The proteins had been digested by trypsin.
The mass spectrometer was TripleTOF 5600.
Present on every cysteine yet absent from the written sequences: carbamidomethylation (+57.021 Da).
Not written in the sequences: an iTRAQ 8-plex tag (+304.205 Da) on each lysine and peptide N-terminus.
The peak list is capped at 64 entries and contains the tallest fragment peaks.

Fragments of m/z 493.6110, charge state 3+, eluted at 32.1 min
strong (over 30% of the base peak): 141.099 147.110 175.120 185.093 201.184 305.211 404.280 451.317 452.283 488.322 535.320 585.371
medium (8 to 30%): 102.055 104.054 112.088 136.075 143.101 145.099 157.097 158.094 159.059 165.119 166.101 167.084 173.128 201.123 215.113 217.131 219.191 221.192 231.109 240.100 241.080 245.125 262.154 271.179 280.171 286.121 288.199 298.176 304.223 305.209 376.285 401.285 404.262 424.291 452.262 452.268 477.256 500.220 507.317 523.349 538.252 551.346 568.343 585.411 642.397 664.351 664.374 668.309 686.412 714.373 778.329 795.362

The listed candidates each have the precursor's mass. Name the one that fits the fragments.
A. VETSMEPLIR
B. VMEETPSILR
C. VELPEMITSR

It is B, VMEETPSILR. Ion matches (b and y): 4 for A, 9 for B and 3 for C.

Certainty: 99%
Fragment ions:
175.120	y1
288.199	y2
401.285	y3
488.322	y4
585.371	y5
686.412	y6
404.280	b1
535.320	b2
664.374	b3
158.094	y1-NH3
271.179	y2-NH3
568.343	y5-NH3
376.285	a1
507.317	a2
298.176	int. PSI
102.055	imm. E
104.054	imm. M
112.088	imm. R-NH3
305.211	intact tag